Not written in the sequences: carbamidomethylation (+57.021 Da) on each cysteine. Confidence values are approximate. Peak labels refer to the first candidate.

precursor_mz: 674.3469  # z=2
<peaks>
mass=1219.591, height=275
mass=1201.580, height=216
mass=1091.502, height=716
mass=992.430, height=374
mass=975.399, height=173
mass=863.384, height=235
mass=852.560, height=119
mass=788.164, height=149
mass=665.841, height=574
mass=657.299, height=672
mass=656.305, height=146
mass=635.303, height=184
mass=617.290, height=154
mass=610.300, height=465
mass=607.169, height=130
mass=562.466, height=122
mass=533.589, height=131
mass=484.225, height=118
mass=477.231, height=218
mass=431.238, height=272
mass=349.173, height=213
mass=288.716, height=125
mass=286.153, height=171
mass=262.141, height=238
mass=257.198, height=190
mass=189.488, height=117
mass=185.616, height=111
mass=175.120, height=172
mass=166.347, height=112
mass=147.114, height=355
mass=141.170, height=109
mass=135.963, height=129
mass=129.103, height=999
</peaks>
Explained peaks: y1 +K = 147.114; y2 +D = 262.141; y3 +S = 349.173; y5 +GA = 477.231; y7 +SA = 635.303; y9 +NN = 863.384; y10 +E = 992.430; y11 +V = 1091.502; y12 +K = 1219.591; y12++ = 610.300; b2 +KK = 257.198; b12 = 1201.580; y1-H2O = 129.103; y7-H2O = 617.290; y10-NH3 = 975.399; precursor-NH3++ = 665.841
Call: KKVENNSAGASDK
Confidence in the match: confident
Precursor mass error: +0.2 ppm
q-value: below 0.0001
Protein match: RE1-silencing transcription factor-like isoform X4 (LOC113493546, A0A7E5VGK3)
Measured neutral mass: 1346.679 Da
Order not shown by the fragments: S7-A8, G9-A10

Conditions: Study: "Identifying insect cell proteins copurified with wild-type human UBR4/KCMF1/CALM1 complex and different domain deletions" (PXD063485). This one is from Trichoplusia ni. Sample conditions: strain: High Five cells; material: purified recombinant human UBR4/KCMF1/CALM1 complex with copurified insect proteins; extract: HisTrap affinity and size-exclusion purification. Proteins were proteolysed with trypsin. Spectra from Orbitrap Exploris 480, fragmentation method HCD.